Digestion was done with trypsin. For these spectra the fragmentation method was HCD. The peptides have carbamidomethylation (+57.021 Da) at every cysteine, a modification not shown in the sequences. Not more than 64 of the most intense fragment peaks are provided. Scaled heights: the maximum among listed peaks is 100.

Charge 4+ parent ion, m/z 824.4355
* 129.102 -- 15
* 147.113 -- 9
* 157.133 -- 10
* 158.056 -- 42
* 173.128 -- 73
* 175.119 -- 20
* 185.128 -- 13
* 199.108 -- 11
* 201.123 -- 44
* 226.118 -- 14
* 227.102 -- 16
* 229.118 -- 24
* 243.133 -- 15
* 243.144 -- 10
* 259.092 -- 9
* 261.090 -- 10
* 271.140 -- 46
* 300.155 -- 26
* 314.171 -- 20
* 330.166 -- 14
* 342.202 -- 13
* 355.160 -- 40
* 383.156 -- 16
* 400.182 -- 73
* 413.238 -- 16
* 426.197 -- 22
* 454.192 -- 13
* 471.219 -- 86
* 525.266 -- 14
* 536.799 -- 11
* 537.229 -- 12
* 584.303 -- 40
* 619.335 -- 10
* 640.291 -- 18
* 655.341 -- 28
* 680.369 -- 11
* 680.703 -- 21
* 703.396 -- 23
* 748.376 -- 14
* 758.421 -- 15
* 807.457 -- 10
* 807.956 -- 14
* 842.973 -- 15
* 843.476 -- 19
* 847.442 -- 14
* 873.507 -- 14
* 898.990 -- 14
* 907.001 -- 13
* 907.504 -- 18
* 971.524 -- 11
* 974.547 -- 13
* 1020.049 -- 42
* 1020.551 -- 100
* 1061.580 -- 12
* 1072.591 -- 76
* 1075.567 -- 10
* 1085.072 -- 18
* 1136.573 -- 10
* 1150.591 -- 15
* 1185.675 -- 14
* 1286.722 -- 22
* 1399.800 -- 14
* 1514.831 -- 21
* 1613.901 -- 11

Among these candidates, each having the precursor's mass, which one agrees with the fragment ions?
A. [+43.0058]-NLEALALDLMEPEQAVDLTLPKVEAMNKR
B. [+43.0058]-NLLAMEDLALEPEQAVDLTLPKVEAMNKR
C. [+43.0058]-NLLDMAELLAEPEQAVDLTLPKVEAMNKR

Candidate A.

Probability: 99%
Marked peaks:
175.12	y1
619.34	y5
748.38	y6
847.44	y7
1072.59	y9
536.80	y9(2+)
1185.68	y10
1286.72	y11
1399.80	y12
1514.83	y13
1613.90	y14
807.46	y14(2+)
842.97	y15(2+)
907.00	y16(2+)
971.52	y17(2+)
1020.05	y18(2+)
680.37	y18(3+)
158.06	b1
271.14	b2
400.18	b3
471.22	b4
584.30	b5
655.34	b6
1075.57	y19-18(2+)
383.16	b3-17
454.19	b4-17
243.14	a2
157.13	internal AL-28
185.13	internal AL
199.11	internal EP-28
201.12	internal LD-28
227.10	internal EP
229.12	internal LD
243.13	internal LE
261.09	internal ME
300.16	internal ALD
314.17	internal LEA
330.17	internal DLT
342.20	internal LDL
355.16	internal PEQ
413.24	internal LALD
426.20	internal PEQA
525.27	internal PEQAV
640.29	internal PEQAVD
680.70	y18(3+) isotope
807.96	y14(2+) isotope
843.48	y15(2+) isotope
907.50	y16(2+) isotope
1020.55	y18(2+) isotope